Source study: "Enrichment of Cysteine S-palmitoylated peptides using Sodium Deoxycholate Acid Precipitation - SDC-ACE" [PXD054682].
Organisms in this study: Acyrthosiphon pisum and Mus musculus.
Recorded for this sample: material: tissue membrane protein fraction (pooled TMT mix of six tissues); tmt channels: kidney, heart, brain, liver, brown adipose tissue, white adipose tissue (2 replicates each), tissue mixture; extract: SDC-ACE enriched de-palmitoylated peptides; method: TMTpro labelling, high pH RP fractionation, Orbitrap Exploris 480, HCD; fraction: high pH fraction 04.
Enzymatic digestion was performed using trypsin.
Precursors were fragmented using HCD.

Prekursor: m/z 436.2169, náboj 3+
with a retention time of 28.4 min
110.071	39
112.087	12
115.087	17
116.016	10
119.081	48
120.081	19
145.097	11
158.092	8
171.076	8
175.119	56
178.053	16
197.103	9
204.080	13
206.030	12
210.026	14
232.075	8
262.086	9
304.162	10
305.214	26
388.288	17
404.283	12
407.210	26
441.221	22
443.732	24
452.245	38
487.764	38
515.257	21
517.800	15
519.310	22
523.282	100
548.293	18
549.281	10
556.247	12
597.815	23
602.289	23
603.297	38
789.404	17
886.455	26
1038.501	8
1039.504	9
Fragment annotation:
- 175.119: y1
- 549.281: y4
- 452.245: y7^2+
- 487.764: y8^2+
- 523.282: y9^2+
- 603.297: y10^2+
- 262.086: b2
- 158.092: y1-17
- 789.404: y6-17
- 886.455: y7-17
- 443.732: y7-17^2+
- 204.080: int C[Carbamidomethyl]A-28
- 232.075: int C[Carbamidomethyl]A
- 112.087: immonium R-17
Call: TC[Carbamidomethyl]AAPTRITC[Carbamidomethyl]R, probability 0.99
Elemental formula: C51H91N19O17S2; Monoisotopic mass: 1305.6282 Da; Error: +0.5 ppm; Matched intensity: 46%; Backbone bonds with an ion: 6 of 10; Precursor neutral mass: 1305.629 Da; Residues the ladder does not order: P5-R7, I8-C10